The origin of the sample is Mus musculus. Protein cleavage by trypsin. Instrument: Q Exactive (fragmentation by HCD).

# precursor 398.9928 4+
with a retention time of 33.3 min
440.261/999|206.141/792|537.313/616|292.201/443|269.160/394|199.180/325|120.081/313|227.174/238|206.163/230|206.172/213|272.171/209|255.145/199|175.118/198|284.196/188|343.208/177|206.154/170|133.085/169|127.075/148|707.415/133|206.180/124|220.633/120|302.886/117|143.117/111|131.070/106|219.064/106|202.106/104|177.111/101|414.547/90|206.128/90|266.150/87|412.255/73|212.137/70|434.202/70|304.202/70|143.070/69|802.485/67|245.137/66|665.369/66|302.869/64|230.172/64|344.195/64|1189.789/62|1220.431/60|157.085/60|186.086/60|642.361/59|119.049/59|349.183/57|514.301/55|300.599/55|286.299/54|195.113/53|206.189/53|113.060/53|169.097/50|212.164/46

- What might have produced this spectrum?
  LLGQFTLIGIPPAPR
Match confidence: firm

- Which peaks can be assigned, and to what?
  440.261 is y(4); 537.313 is y(5); 269.160 is y(5) 2+; 199.180 is a(2); 120.081 is F immonium; 227.174 is b(2); 272.171 is y(2); 255.145 is y(2)-NH3; 175.118 is y(1); 284.196 is b(3); 343.208 is y(3); 707.415 is y(7); 220.633 is y(4) 2+; 266.150 is internal-PPA; 412.255 is b(4); 434.202 is internal-GQFT; 186.086 is internal-GQ; 642.361 is b(6)-H2O; 195.113 is internal-PP; 169.097 is internal-PA